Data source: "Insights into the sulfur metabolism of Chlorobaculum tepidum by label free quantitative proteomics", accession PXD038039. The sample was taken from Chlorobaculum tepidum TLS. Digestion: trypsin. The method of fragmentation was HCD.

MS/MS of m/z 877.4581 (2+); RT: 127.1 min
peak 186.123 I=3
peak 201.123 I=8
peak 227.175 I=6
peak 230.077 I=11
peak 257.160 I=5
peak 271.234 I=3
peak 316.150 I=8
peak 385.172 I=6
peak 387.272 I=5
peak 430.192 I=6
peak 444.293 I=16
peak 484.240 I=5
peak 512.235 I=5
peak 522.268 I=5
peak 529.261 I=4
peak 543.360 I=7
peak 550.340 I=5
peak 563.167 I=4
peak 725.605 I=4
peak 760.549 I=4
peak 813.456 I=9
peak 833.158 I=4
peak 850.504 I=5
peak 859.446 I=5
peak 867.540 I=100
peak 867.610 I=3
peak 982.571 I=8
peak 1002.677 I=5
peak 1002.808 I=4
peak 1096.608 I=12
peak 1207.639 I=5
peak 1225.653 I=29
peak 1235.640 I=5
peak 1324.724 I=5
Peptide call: SLDNVENDPNLVGLVR [very high]
Formula: C74H124N22O27
Matched intensity: 73%
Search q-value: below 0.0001
From protein: Citramalate synthase (leuA-1, Q8KES0)
Protein positions: 78-93
Taxon: Chlorobaculum tepidum
Observed mass: 1752.902 Da
Stretches of unproven order: S1-L2, P9-L11, L14-R16
Ions assigned: 201.123 = b2, 230.077 = int DN, 257.160 = y2-NH3, 316.150 = b3, 387.272 = y3, 430.192 = b4, 444.293 = y4, 512.235 = b5-NH3, 529.261 = b5, 543.360 = y5, 867.540 = y8, 982.571 = y9, 1096.608 = y10, 1207.639 = y11-H2O, 1225.653 = y11, 1324.724 = y12